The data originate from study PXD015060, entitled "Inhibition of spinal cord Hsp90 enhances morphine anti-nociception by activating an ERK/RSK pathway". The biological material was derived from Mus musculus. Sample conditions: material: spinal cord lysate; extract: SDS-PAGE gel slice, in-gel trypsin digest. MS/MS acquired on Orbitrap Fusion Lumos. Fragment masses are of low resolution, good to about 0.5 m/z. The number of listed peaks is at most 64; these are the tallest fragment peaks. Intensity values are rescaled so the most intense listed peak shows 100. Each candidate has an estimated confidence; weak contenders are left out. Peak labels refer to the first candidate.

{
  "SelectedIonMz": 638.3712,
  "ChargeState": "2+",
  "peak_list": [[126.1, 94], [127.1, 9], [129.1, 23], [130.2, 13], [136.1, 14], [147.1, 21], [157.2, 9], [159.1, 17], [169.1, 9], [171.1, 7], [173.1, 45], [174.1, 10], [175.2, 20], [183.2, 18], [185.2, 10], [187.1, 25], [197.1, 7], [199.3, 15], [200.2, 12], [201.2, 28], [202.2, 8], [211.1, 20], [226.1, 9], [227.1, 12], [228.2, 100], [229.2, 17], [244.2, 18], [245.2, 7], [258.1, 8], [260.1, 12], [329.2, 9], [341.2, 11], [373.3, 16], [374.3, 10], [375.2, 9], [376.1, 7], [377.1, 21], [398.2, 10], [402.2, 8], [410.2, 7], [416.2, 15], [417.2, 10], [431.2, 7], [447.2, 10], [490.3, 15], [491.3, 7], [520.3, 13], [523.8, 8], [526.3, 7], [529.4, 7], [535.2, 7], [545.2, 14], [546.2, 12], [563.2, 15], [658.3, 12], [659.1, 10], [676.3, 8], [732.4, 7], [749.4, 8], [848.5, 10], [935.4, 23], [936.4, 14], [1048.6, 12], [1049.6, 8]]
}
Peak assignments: b2 (228.2); y1-H2O (129.1); y8 (935.4); y1 (147.1); b2-NH3 (211.1); y3 (373.3); y8 isotope (936.4); y4 (520.3); y9 (1048.6); y2 (260.1); b3 (341.2); y7 (848.5); y9 isotope (1049.6); y6 (749.4); b4-H2O (410.2); y6-NH3 (732.4)
Likeliest peptide: GK[+42.0106]ISVNDFIIK - 90%; alternatively [+42.0106]-GKISVNDFIIK - 10%
Formula: C59H98N14O17; Precursor mass error: +3.5 ppm; Matched intensity: 31%; Cleavages seen: 8 of 10; Organism: Mus musculus